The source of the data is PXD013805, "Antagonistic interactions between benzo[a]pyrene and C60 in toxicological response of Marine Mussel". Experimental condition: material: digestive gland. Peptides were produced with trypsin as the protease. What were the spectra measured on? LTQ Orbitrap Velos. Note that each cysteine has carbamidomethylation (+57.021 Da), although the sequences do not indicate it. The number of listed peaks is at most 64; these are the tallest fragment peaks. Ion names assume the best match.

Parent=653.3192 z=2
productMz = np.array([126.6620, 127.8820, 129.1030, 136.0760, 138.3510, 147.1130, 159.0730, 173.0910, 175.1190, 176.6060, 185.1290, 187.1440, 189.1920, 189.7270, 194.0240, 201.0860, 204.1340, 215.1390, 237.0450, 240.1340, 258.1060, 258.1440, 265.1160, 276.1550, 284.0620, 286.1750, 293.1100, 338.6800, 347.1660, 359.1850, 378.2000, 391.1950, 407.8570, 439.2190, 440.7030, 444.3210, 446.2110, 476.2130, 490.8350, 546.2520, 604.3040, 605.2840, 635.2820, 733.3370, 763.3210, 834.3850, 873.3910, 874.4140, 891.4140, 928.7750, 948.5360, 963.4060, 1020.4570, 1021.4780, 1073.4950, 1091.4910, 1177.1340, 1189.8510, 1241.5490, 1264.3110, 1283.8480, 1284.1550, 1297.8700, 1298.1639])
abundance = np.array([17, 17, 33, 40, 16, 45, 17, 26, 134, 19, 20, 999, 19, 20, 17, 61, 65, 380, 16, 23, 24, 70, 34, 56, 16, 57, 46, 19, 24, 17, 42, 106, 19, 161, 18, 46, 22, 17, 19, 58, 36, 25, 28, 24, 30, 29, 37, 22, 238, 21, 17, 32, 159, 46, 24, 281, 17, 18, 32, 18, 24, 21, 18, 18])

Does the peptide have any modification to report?
Nope.

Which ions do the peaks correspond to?
y1	147.1130
y2	204.1340
y5	604.3040
y6	733.3370
y7	834.3850
y8	891.4140
y8(2+)	446.2110
y9	1020.4570
y10	1091.4910
y10(2+)	546.2520
b2	215.1390
b3	286.1750
y1-H2O	129.1030
y10-H2O	1073.4950
a2	187.1440
internal AE-CO	173.0910
internal LA	185.1290
internal AE	201.0860
internal AEG	258.1060

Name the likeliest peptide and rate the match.
1. TLAEGTEERDGK [almost certain, 99%]

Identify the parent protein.
Peptidyl-prolyl cis-trans isomerase (MGAL_10B022338, A0A8B6C6Z2), residues 61 to 72.